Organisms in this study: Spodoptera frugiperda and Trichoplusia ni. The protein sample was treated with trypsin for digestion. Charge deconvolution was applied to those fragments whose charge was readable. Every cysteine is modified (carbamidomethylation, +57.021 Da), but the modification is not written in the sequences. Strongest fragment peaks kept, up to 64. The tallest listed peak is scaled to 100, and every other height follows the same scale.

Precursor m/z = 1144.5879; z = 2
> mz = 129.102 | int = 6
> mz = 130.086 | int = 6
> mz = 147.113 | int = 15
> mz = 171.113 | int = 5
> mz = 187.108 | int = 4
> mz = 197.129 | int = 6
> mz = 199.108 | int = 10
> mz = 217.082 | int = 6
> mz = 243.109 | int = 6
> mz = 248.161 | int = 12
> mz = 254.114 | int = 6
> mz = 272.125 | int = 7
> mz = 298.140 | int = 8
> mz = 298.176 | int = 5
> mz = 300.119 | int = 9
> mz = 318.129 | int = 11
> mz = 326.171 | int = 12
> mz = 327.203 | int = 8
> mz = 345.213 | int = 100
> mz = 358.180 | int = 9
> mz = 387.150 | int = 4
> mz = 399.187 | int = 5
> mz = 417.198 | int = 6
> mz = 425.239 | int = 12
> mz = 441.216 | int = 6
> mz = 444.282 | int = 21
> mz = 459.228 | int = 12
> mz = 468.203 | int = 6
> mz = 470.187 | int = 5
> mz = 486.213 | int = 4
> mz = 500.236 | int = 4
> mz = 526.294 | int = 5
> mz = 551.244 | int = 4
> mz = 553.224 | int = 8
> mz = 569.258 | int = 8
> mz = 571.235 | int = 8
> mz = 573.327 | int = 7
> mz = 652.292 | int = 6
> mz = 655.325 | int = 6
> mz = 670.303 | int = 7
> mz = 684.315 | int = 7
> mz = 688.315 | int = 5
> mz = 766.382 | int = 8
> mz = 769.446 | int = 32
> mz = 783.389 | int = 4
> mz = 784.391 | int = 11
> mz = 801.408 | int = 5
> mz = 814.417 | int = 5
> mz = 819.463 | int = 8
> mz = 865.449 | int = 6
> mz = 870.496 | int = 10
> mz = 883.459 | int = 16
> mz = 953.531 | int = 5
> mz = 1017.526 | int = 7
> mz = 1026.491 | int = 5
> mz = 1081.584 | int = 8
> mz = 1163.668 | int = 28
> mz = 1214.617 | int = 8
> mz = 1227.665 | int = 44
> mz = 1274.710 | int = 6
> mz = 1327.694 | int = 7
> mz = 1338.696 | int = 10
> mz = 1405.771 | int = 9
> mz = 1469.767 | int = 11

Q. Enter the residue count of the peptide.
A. The peptide has 21 residues.

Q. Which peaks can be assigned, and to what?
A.
y1	147.11
y2	248.16
y3	345.21
y4	444.28
y5	573.33
y7	769.45
y8	870.50
y9	1017.53
y11	1227.67
y13	1469.77
b2	187.11
b4	417.20
y1-H2O	129.10
y1-NH3	130.09
y3-H2O	327.20
y9-CH4SO	953.53
y11-CH4SO	1163.67
y12-NH3	1338.70
y13-CH4SO	1405.77
b3-H2O	298.14
b4-H2O	399.19
b7-H2O	688.32
int TP-CO	171.11
int PV	197.13
int TP	199.11
int SE	217.08
int NQ	243.11
int TPV	298.18
int SET-H2O	300.12
int SET	318.13
int PVE	326.17
int PIM[+15.9949]	358.18
int PVEV	425.24
int PIM[+15.9949]T	459.23

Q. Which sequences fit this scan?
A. VSETSTTLNQPIM[+15.9949]TPVEVPTK, almost certain

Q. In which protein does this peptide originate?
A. LOW QUALITY PROTEIN: mucin-17-like (LOC118274258, A0A9R0ENX4, Spodoptera frugiperda), residues 1919 to 1939; it is shared, with other genes numbering 2.

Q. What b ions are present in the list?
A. b2 and b4.

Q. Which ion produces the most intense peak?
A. m/z 345.213, ion y3, the last 3 residues (PTK), charge 1+.

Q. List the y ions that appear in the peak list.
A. y1, y2, y3, y4, y5, y7, y8, y9, y11 and y13.